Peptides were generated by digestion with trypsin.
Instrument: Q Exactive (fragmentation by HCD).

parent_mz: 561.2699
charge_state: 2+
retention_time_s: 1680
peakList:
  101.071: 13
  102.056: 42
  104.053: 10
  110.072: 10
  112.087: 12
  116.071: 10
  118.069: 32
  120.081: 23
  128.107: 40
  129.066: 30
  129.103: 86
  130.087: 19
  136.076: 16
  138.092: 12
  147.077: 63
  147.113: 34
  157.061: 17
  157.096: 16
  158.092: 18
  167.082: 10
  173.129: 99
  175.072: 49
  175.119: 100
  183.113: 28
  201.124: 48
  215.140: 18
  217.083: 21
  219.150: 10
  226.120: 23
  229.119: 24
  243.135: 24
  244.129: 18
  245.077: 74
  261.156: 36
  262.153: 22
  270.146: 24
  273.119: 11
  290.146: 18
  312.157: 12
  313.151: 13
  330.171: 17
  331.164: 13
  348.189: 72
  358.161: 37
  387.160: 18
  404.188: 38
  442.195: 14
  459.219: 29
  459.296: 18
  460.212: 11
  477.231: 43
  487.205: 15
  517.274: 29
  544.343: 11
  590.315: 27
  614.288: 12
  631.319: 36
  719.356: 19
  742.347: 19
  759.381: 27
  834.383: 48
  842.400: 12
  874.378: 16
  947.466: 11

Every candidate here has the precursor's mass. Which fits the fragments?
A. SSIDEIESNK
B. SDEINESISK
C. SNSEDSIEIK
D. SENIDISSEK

SSIDEIESNK, choice A.

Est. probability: 0.99
Explained peaks: 102.056 -> imm. E, 129.103 -> y(1)-H2O+, 130.087 -> y(1)-NH3+, 147.077 -> a(2)+, 147.113 -> y(1)+, 157.061 -> b(2)-H2O+, 175.072 -> b(2)+, 244.129 -> y(2)-NH3+, 261.156 -> y(2)+, 270.146 -> b(3)-H2O+, 331.164 -> y(3)-NH3+, 348.189 -> y(3)+, 358.161 -> int IDE, 459.219 -> y(4)-H2O+, 477.231 -> y(4)+, 487.205 -> int DEIE, 590.315 -> y(5)+, 719.356 -> y(6)+, 834.383 -> y(7)+, 947.466 -> y(8)+